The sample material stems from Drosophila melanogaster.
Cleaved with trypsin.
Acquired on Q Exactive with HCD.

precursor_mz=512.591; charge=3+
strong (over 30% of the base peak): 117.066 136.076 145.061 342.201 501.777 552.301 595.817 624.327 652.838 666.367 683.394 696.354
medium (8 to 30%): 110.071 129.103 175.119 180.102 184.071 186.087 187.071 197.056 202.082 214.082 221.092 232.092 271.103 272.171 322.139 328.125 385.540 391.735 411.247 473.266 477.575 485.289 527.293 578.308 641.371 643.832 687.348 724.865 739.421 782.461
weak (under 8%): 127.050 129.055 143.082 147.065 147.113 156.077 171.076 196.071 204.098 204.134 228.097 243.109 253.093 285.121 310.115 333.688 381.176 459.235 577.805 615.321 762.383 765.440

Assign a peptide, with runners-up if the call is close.
- SGSGGSTGYVPTGRPR, 99%

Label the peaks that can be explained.
117.066 (a2), 127.050 (b2-H2O), 136.076 (Imm-Y), 145.061 (b2), 175.119 (y1), 184.071 (int GSG-H2O), 202.082 (int GSG), 204.098 (a3), 214.082 (b3-H2O), 221.092 (int GY), 232.092 (b3), 271.103 (b4-H2O), 272.171 (y2), 322.139 (int TGY), 328.125 (b5-H2O), 333.688 (y6-NH3++), 342.201 (y6++), 391.735 (y7++), 411.247 (y3-NH3), 473.266 (y8++), 485.289 (y4), 501.777 (y9++), 552.301 (y10++), 595.817 (y11++), 615.321 (y12-H2O++), 624.327 (y12++), 643.832 (y13-H2O++), 652.838 (y13++), 666.367 (y6-NH3), 683.394 (y6), 687.348 (y14-H2O++), 696.354 (y14++), 724.865 (y15++), 765.440 (y7-NH3), 782.461 (y7)

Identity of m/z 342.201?
The ion at m/z 342.201 is y6++, corresponding to the last 6 residues (PTGRPR), charge 2+.

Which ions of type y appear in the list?
y1, y2, y4, y6, y7, y8, y9, y10, y11, y12, y13, y14 and y15.